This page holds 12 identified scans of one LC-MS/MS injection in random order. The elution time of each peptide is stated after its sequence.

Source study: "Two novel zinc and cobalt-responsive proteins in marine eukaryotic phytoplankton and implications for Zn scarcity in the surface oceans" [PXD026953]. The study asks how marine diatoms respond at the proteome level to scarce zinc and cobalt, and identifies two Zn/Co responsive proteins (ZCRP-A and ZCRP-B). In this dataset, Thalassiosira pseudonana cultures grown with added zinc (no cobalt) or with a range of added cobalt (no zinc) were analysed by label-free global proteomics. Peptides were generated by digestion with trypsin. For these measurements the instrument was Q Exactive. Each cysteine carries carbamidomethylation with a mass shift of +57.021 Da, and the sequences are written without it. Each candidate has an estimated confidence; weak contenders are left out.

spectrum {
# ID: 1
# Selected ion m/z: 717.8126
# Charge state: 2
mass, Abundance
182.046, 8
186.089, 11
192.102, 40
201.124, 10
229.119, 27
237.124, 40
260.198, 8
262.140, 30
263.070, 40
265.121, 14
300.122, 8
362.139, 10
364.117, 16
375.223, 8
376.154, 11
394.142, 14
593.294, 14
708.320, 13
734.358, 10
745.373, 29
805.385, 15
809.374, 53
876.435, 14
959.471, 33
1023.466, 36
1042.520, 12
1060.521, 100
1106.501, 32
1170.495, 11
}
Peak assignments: 262.140 (y2) | 375.223 (y3) | 593.294 (y5) | 708.320 (y6) | 809.374 (y7) | 1023.466 (y9) | 1170.495 (y10) | 265.121 (b2) | 745.373 (y7-CH4SO) | 959.471 (y9-CH4SO) | 1106.501 (y10-CH4SO) | 394.142 (b3-H2O) | 237.124 (a2) | 362.139 (int(M[+15.9949]DV)) | 364.117 (int(TM[+15.9949]D))
Top hit: YTM[+15.9949]DVTDM[+15.9949]ALDK (0.99)
Likely interfering peptide: IDM[+15.9949]PSAASEEELK (2+), giving 229.119 (b2) | 260.198 (y2) | 376.154 (b3) | 734.358 (y6) | 876.435 (y8) | 1060.521 (y10)
Recorded at 45.9 min

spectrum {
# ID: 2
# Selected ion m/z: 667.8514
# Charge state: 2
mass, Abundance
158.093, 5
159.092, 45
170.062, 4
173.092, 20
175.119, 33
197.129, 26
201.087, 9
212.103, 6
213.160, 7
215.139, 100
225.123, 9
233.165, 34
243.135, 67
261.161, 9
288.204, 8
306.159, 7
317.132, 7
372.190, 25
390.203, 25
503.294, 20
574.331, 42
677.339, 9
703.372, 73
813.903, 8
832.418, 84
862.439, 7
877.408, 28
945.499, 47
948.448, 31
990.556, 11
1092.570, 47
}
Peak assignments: 175.119 (y1) | 288.204 (y2) | 574.331 (y5) | 703.372 (y6) | 945.499 (y8) | 1092.570 (y9) | 243.135 (b2) | 390.203 (b3) | 832.418 (b7) | 158.093 (y1-NH3) | 225.123 (b2-H2O) | 372.190 (b3-H2O) | 215.139 (a2) | 173.092 (int(AT)) | 201.087 (int(EA)) | 233.165 (int(IF-CO)) | 261.161 (int(IF))
Top hit: EIFLEEATNLR (0.99)
Recorded at 90.6 min

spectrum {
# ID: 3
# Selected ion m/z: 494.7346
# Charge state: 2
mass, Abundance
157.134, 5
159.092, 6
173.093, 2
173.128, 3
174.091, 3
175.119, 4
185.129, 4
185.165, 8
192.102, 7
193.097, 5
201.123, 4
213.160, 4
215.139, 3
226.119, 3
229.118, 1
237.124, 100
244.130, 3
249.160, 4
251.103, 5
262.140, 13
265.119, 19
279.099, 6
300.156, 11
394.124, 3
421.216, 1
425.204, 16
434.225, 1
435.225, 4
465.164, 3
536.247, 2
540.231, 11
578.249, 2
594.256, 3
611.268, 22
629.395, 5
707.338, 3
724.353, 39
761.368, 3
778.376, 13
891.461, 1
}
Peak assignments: 262.140 (y2) | 425.204 (y3) | 540.231 (y4) | 611.268 (y5) | 724.353 (y6) | 265.119 (b2) | 244.130 (y2-H2O) | 237.124 (a2) | 157.134 (int(LA-CO)) | 185.129 (int(LA)) | 251.103 (int(DY-CO)) | 279.099 (int(DY)) | 300.156 (int(LAD)) | 394.124 (int(DYD)) | 465.164 (int(ADYD))
Top hit: TYLADYDK (0.99)
Recorded at 46.6 min

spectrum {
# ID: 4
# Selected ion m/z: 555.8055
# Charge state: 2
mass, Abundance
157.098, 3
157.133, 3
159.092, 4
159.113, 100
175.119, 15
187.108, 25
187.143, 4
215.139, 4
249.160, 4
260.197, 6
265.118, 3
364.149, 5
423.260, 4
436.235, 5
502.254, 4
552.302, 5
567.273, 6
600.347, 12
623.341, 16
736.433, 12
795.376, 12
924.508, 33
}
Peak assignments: 260.197 (y2) | 423.260 (y3) | 552.302 (y4) | 623.341 (y5) | 736.433 (y6) | 924.508 (y8) | 187.108 (b2) | 159.113 (a2) | 187.143 (int(TI-CO)) | 215.139 (int(TI)) | 364.149 (int(AEY))
Top hit: SVSTIAEYIK (0.99)
Recorded at 75.2 min

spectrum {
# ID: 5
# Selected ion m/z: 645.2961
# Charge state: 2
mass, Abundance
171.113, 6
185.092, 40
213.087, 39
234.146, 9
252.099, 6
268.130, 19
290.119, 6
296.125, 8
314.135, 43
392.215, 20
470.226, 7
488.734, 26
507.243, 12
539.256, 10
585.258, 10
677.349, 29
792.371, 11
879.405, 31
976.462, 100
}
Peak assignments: 234.146 (y2) | 392.215 (y4) | 507.243 (y5) | 677.349 (y7) | 792.371 (y8) | 879.405 (y9) | 976.462 (y10) | 488.734 (y10++) | 539.256 (y11++) | 213.087 (b2) | 314.135 (b3) | 296.125 (b3-H2O) | 185.092 (a2) | 171.113 (int(GI)) | 470.226 (int(PSDGI))
Top hit: DPTPSDGIDSASK (0.99)
Recorded at 31.3 min

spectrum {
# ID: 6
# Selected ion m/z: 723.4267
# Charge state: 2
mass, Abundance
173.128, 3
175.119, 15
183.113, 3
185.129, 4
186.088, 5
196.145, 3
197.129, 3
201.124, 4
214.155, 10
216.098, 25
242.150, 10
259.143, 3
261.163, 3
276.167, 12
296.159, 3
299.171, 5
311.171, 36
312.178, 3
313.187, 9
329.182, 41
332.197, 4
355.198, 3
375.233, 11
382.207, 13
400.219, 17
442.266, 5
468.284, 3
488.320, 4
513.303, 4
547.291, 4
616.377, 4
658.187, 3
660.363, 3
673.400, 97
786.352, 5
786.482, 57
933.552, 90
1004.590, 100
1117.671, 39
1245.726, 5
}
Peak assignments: 175.119 (y1) | 276.167 (y2) | 375.233 (y3) | 488.320 (y4) | 616.377 (y5) | 673.400 (y6) | 786.482 (y7) | 933.552 (y8) | 1004.590 (y9) | 1117.671 (y10) | 1245.726 (y11) | 201.124 (b2) | 329.182 (b3) | 442.266 (b4) | 513.303 (b5) | 259.143 (y2-NH3) | 183.113 (b2-H2O) | 311.171 (b3-H2O) | 173.128 (a2) | 185.129 (int(LA)) | 186.088 (int(GQ)) | 214.155 (int(QL-CO)) | 216.098 (int(SQ)) | 242.150 (int(QL)) | 299.171 (int(LGQ)) | 313.187 (int(QLA)) | 332.197 (int(LAF)) | 400.219 (int(SQLA))
Top hit: ISQLAFLGQIVTR (0.99)
Recorded at 113.0 min

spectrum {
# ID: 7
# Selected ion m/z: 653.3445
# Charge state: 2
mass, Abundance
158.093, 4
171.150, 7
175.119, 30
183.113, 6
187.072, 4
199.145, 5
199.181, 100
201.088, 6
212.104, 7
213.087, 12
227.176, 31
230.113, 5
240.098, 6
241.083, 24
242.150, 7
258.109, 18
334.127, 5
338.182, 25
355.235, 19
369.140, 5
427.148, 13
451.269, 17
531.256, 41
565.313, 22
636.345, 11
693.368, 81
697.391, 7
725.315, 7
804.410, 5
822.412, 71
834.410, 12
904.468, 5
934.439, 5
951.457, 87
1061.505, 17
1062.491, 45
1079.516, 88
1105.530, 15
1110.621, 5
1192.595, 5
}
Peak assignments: 175.119 (y1) | 338.182 (y2) | 451.269 (y3) | 565.313 (y4) | 636.345 (y5) | 693.368 (y6) | 822.412 (y7) | 951.457 (y8) | 1079.516 (y9) | 1192.595 (y10) | 227.176 (b2) | 355.235 (b3) | 158.093 (y1-NH3) | 804.410 (y7-H2O) | 934.439 (y8-NH3) | 1061.505 (y9-H2O) | 1062.491 (y9-NH3) | 531.256 (y9-H2O++) | 199.181 (a2) | 187.072 (int(EG)) | 230.113 (int(QE-CO)) | 240.098 (int(QE-H2O)) | 242.150 (int(IQ)) | 258.109 (int(QE))
Top hit: LIQEEGANLYR (0.99)
Recorded at 55.8 min

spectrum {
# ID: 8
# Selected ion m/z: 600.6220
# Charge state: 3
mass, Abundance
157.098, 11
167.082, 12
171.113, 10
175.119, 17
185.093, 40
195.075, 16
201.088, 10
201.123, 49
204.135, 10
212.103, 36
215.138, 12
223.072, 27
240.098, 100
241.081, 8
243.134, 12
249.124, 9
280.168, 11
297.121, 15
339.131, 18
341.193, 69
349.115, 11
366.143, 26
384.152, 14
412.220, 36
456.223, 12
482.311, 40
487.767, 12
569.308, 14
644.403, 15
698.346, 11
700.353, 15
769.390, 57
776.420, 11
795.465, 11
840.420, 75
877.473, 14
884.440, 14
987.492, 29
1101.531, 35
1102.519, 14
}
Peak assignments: 204.135 (y2) | 341.193 (y3) | 456.223 (y4) | 569.308 (y5) | 698.346 (y6) | 769.390 (y7) | 840.420 (y8) | 987.492 (y9) | 1101.531 (y10) | 1102.519 (b11) | 240.098 (b2-H2O) | 241.081 (b2-NH3) | 297.121 (b3-H2O) | 384.152 (b4-H2O) | 157.098 (int(SP-CO)) | 167.082 (int(SP-H2O)) | 185.093 (int(SP)) | 201.088 (int(AE)) | 201.123 (int(SL)) | 215.138 (int(EL-CO)) | 243.134 (int(EL)) | 412.220 (int(PSLN))
Top hit: EQGSPSLNFAAELDHGK (0.99)
Recorded at 77.8 min

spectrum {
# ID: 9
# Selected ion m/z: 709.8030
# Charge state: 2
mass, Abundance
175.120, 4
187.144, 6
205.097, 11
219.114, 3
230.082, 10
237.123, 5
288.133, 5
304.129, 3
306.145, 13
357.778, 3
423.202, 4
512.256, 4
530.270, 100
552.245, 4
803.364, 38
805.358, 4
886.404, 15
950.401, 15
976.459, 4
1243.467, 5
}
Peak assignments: 175.120 (y1) | 530.270 (y5) | 803.364 (y8) | 950.401 (y9) | 205.097 (b2) | 306.145 (b3) | 512.256 (y5-H2O) | 886.404 (y9-CH4SO) | 288.133 (b3-H2O) | 552.245 (b5-CH4SO)
Top hit: FGTYM[+15.9949]GTDPSGNR (0.99)
Recorded at 38.1 min

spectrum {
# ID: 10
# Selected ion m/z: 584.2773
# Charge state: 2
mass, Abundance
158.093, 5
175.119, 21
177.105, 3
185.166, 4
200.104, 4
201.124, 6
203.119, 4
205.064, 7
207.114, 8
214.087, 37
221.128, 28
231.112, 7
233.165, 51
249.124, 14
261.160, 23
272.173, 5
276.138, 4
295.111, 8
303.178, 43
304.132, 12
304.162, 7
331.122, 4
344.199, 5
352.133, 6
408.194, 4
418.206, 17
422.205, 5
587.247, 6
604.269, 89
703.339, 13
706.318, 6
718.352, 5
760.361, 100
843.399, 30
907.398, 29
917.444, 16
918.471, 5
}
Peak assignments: 175.119 (y1) | 303.178 (y3) | 418.206 (y4) | 604.269 (y6) | 703.339 (y7) | 760.361 (y8) | 907.398 (y9) | 261.160 (b2) | 408.194 (b3) | 158.093 (y1-NH3) | 587.247 (y6-NH3) | 843.399 (y9-CH4SO) | 344.199 (b3-CH4SO) | 233.165 (a2) | 205.064 (int(M[+15.9949]G)) | 295.111 (int(FM[+15.9949])) | 304.132 (int(M[+15.9949]GV)) | 352.133 (int(FM[+15.9949]G))
Top hit: IFM[+15.9949]GVGEDGAR (0.99)
Recorded at 46.8 min

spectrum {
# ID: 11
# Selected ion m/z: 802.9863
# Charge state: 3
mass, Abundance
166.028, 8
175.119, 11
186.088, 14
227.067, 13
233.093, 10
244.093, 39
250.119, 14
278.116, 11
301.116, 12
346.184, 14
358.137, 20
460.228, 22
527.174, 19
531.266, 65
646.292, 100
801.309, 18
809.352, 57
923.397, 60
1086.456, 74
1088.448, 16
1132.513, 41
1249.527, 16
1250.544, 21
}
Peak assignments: 175.119 (y1) | 346.184 (y3) | 460.228 (y4) | 531.266 (y5) | 646.292 (y6) | 809.352 (y7) | 923.397 (y8) | 1086.456 (y9) | 1249.527 (y10) | 801.309 (b8) | 227.067 (b2-H2O) | 527.174 (b5-H2O) | 186.088 (int(AN)) | 244.093 (int(QD)) | 250.119 (int(YN-CO)) | 278.116 (int(YN)) | 301.116 (int(DAN)) | 358.137 (int(NQD))
Top hit: EDANDANANQDYYNYDANGNR (0.99)
Recorded at 47.7 min

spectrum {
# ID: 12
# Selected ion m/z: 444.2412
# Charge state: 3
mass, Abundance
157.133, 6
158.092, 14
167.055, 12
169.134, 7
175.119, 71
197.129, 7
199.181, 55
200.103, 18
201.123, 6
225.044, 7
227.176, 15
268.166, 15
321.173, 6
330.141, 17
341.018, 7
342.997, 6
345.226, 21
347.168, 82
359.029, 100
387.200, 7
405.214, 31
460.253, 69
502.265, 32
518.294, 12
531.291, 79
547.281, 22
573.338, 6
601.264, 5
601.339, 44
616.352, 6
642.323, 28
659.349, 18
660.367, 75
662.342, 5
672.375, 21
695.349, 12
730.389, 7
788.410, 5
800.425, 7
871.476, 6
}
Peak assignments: 175.119 (y1) | 347.168 (y3) | 460.253 (y4) | 531.291 (y5) | 659.349 (y6) | 730.389 (y7) | 405.214 (b3) | 502.265 (b4) | 601.339 (b5) | 672.375 (b6) | 800.425 (b7) | 871.476 (b8) | 158.092 (y1-NH3) | 330.141 (y3-NH3) | 642.323 (y6-NH3) | 321.173 (y6-H2O++) | 387.200 (b3-H2O) | 573.338 (a5) | 169.134 (int(PV-CO)) | 197.129 (int(PV)) | 200.103 (int(AQ)) | 268.166 (int(PVA))
Top hit: KFEPVAQALGDR (0.99)
Recorded at 61.7 min